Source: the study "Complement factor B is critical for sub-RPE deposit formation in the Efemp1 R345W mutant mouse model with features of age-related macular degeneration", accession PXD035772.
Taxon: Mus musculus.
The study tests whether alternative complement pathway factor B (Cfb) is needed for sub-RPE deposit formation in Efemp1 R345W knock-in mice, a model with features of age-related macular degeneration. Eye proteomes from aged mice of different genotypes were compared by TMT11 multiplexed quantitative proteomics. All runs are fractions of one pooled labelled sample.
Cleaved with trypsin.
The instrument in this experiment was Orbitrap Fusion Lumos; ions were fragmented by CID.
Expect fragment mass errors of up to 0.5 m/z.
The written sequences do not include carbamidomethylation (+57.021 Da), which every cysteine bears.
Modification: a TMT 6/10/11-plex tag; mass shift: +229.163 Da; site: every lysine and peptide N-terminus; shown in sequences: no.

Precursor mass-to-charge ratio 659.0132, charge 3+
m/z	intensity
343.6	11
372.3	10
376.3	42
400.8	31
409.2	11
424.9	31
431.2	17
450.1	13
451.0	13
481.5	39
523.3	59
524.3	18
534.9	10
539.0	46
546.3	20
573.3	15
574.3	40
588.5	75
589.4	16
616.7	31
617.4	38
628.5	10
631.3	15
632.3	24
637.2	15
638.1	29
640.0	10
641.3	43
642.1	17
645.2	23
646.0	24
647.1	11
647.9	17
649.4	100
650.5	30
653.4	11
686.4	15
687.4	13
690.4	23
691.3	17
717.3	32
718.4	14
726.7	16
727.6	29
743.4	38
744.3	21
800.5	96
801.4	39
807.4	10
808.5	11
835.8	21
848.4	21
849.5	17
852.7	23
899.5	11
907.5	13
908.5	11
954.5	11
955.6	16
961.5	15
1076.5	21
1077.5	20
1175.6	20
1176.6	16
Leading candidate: ETSGLMLDVGGYM[+15.9949]K
Confidence in the match: 99%
Could also be: nothing close
PTMs: oxidation on M13 | Formula: C80[13C]8H145N17[15N]2O27S2 | Theoretical neutral mass: 1974.0208 Da | Mass error: -1.5 ppm | Bonds covered: 9 of 13 | From protein: Phospholysine phosphohistidine inorganic pyrophosphate phosphatase (Lhpp, Q9D7I5) | Species: Mus musculus | Observed mass: 1974.018 Da | Order taken from the database: E1-L5
Peaks accounted for: 800.5 is y5 or b13^2 | 588.5 is b9^2 | 523.3 is y2 | 539.0 is b8^2 | 376.3 is y1 | 481.5 is b7^2 | 743.4 is y4 | 717.3 is b5 | 400.8 is y5^2 | 616.7 is b10^2 | 645.2 is b11^2 | 1076.5 is b8 | 848.4 is b6 | 744.3 is y4 13C | 1175.6 is b9 | 524.3 is y2 13C | 1176.6 is b9 13C | 686.4 is y3 | 961.5 is b7 | 718.4 is b5 13C | 899.5 is y6 | 372.3 is y4^2